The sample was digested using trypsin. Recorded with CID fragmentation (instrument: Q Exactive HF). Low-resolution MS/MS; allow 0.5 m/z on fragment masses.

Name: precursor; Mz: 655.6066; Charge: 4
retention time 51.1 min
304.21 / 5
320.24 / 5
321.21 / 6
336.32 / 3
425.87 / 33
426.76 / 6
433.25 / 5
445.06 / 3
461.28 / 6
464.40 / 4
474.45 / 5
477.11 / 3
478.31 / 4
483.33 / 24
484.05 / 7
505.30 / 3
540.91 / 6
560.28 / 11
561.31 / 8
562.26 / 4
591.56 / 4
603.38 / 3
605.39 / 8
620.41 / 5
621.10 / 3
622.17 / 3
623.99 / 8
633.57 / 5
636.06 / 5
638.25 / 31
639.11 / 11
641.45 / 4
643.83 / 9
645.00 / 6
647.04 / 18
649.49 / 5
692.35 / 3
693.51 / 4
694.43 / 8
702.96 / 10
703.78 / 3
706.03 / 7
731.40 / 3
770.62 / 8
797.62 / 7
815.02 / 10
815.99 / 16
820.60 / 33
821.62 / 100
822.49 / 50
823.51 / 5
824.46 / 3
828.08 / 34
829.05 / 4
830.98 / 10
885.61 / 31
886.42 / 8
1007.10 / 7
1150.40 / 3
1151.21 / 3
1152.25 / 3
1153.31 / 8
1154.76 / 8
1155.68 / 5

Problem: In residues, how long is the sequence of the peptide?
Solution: A total of 14 residues.

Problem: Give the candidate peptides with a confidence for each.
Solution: [TMTpro]-QISSEK[TMTpro]EEDDNEK[TMTpro]R - 0.99

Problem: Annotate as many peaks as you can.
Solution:
m/z 828.08: b9++
m/z 425.87: y4++
m/z 885.61: b10++
m/z 483.33: y5++
m/z 815.99: b13+++
m/z 770.62: b8++
m/z 706.03: b7++
m/z 1007.10: b12++
m/z 633.57: b3+
m/z 433.25: b1+

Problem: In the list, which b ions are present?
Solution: b1, b3, b7, b8, b9, b10, b12 and b13.

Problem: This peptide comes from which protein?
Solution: Protein CDV3 homolog (CDV3, Q9UKY7), residues 104 to 117.

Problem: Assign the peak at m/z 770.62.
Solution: mz=770.62; ion=b8++; description=the first 8 residues (QISSEKEE), charge 2+